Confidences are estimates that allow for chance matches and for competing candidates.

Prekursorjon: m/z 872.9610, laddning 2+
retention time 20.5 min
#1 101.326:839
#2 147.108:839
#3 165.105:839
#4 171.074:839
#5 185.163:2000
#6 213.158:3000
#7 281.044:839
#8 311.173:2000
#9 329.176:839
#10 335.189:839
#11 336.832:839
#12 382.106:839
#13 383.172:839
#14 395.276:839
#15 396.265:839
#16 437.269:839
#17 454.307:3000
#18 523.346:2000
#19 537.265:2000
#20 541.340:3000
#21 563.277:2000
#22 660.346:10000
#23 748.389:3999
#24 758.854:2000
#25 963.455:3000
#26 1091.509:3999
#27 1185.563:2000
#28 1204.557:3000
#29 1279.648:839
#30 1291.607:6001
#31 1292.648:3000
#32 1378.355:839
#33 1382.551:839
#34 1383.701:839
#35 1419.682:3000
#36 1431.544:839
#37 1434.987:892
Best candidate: IVIQSLQDTSPPMTSK
Assignment confidence: secure, 99%
Alternatives: none close
Mods: none; Formula: C75H129N19O26S; Error: -0.1 ppm; Explained intensity: 54%; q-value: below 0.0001; Precursor neutral mass: 1743.907 Da; Stretches of unproven order: I1-V2, D8-S10, P12-M13, T14-K16
Ion assignments: 335.19 = y3 +TSK | 563.28 = y5 +PM | 660.35 = y6 +P | 963.46 = y9 +DTS | 1091.51 = y10 +Q | 1291.61 = y12 +SL | 1419.68 = y13 +Q | 213.16 = b2 +IV | 454.31 = b4 +IQ | 541.34 = b5 +S | 437.27 = b4-NH3 | 185.16 = a2

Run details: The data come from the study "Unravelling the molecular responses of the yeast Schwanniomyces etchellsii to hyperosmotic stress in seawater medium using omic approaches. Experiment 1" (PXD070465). The sample: organism: Schwanniomyces etchellsii; strain: CECT 11406; material: yeast cells. The proteins were cleaved with trypsin. Instrument = TripleTOF 6600+.